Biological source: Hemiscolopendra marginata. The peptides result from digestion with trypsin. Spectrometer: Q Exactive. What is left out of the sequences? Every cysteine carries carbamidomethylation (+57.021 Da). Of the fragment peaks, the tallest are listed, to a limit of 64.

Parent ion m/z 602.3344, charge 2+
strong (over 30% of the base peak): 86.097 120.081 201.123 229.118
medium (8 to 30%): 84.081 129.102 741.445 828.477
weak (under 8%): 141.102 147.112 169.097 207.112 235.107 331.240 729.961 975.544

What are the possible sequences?
DLFSPAIELAK, 99%

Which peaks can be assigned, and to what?
201.123,a2
120.081,imm. F
86.097,imm. L/I
229.118,b2
741.445,y7
828.477,y8
129.102,y1-H2O
84.081,imm. K-NH3
147.112,y1
975.544,y9
235.107,FS internal
207.112,FS-CO internal
169.097,PA internal
141.102,PA-CO internal

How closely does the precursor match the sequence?
With a calculated m/z of 602.3346, the error comes to -0.4 ppm.

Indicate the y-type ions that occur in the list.
y1, y7, y8 and y9.

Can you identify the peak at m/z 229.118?
m/z 229.118 is due to b2, that is, the first 2 residues (DL), charge 1+.